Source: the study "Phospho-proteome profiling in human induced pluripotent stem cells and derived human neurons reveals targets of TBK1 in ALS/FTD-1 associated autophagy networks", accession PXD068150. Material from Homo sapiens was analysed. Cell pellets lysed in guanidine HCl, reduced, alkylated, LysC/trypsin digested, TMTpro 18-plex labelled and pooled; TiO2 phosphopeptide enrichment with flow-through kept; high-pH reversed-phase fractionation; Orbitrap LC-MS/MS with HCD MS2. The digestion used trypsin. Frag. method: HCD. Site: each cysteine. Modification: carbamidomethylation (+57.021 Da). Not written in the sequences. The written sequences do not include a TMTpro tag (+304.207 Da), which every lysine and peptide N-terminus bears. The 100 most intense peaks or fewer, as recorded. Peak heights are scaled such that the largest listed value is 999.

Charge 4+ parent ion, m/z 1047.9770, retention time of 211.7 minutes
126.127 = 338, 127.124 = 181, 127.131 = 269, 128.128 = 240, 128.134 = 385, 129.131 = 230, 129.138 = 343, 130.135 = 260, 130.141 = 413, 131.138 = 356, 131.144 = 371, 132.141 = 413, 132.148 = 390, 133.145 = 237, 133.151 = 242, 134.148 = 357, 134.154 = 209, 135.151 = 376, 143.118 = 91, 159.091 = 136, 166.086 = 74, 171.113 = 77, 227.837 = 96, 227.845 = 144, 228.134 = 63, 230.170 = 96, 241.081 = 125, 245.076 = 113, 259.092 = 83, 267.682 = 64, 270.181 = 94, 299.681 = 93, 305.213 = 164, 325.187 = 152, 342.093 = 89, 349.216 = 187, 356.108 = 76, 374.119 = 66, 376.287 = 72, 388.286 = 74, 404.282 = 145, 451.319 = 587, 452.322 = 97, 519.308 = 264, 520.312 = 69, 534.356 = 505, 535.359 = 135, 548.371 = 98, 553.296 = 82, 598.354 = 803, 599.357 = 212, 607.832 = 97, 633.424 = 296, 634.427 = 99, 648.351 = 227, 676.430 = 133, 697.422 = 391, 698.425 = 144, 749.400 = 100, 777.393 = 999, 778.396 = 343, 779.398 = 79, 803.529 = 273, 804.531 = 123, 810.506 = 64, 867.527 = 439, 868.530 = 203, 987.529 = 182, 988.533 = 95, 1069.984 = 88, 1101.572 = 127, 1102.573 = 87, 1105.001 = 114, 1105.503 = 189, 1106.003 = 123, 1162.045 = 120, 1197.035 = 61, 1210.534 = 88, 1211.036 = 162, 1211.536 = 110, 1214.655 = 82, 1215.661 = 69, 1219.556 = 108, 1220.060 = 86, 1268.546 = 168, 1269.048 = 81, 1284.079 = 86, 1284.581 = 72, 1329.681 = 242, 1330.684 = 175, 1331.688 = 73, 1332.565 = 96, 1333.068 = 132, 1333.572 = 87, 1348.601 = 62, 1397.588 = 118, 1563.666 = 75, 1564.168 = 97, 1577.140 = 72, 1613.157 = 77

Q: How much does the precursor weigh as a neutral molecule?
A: The calculation (m/z − 1.00728) × 4 returns 4187.879 Da.

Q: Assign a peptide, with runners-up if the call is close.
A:
1) VDEEPLNLDWGEDHDS[Phospho]ALDEEEDDAVGLVM[Oxidation]K: confident, 99%

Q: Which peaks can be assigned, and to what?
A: 126.127 = reporter ion; 127.124 = reporter ion; 127.131 = reporter ion; 128.128 = reporter ion; 128.134 = reporter ion; 129.131 = reporter ion; 129.138 = reporter ion; 130.135 = reporter ion; 130.141 = reporter ion; 131.138 = reporter ion; 131.144 = reporter ion; 132.141 = reporter ion; 132.148 = reporter ion; 133.145 = reporter ion; 133.151 = reporter ion; 134.148 = reporter ion; 134.154 = reporter ion; 135.151 = reporter ion; 143.118 = AV-CO internal; 159.091 = imm W; 171.113 = AV internal; 228.134 = LN internal; 241.081 = EE-H2O internal; 245.076 = DE internal; 259.092 = EE internal; 267.682 = y2-CH4SO++; 270.181 = VGL internal; 299.681 = y2++; 305.213 = whole tag; 325.187 = PLN internal; 349.216 = y3++; 356.108 = DEE-H2O internal; 374.119 = DEE internal; 376.287 = a1+; 404.282 = b1+; 451.319 = y1+; 452.322 = y1+ iso1; 519.308 = b2+; 520.312 = b2+ iso1; 534.356 = y2-CH4SO+; 535.359 = y2-CH4SO+ iso1; 553.296 = PLNLD internal; 598.354 = y2+; 599.357 = y2+ iso1; 633.424 = y3-CH4SO+; 634.427 = y3-CH4SO+ iso1; 648.351 = b3+; 697.422 = y3+; 698.425 = y3+ iso1; 749.400 = a4+; 777.393 = b4+; 778.396 = b4+ iso1; 779.398 = b4+ iso2; 803.529 = y5-CH4SO+; 804.531 = y5-CH4SO+ iso1; 810.506 = y4+; 867.527 = y5+; 868.530 = y5+ iso1; 987.529 = b6+; 988.533 = b6+ iso1; 1101.572 = b7+; 1102.573 = b7+ iso1; 1105.001 = b17-H3PO4++; 1105.503 = b17-H3PO4++ iso1; 1106.003 = b17-H3PO4++ iso2; 1210.534 = b18++; 1211.036 = b18++ iso1; 1211.536 = b18++ iso2; 1214.655 = b8+; 1215.661 = b8+ iso1; 1329.681 = b9+; 1330.684 = b9+ iso1; 1331.688 = b9+ iso2; 1332.565 = b20++; 1333.068 = b20++ iso1; 1333.572 = b20++ iso2

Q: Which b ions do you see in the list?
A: b1, b2, b3, b4, b6, b7, b8, b9, b18 and b20.